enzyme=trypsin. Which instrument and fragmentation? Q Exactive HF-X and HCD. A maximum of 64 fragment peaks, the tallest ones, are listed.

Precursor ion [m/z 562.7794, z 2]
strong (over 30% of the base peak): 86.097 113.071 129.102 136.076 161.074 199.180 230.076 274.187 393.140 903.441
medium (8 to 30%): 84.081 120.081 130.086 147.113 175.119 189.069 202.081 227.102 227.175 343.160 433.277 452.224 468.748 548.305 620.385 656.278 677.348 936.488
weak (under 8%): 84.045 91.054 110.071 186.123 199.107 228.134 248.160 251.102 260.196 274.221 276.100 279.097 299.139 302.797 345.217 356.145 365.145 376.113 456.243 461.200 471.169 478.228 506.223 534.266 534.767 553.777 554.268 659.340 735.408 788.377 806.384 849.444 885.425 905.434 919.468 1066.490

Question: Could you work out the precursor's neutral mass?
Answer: It comes to 1123.544 Da, via (m/z − 1.00728) × 2.

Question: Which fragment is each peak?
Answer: 84.081: K-NH3 immonium | 86.097: L/I immonium | 120.081: F immonium | 129.102: y1-H2O | 130.086: y1-NH3 | 147.113: y1 | 161.074: a2 | 189.069: b2 | 260.196: y2 | 276.100: b3 | 468.748: y8²⁺ | 534.266: y9²⁺ | 534.767: y9²⁺ iso1 | 553.777: p-H2O²⁺ | 554.268: p-NH3²⁺ | 620.385: y5 | 735.408: y6 | 849.444: y7 | 919.468: y8-NH3 | 936.488: y8

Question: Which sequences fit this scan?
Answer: GMSNDGRFLK
Estimated confidence: 99%